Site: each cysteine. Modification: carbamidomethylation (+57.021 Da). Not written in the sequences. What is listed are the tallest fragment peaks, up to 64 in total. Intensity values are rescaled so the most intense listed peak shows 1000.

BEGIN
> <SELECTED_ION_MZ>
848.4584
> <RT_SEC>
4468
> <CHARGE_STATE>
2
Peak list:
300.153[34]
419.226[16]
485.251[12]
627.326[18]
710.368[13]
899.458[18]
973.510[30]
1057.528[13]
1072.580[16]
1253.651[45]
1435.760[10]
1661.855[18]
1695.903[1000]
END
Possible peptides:
* VRDVEILTGLDFYR (about even)
Interpreted peaks: 1695.90 p, 485.25 y3

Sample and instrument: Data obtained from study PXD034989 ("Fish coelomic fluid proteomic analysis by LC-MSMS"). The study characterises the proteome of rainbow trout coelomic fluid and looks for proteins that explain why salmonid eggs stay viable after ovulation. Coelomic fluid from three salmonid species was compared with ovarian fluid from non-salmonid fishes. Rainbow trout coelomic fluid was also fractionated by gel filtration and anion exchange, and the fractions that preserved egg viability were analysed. Protease: trypsin. Note that the instrument was timsTOF Pro.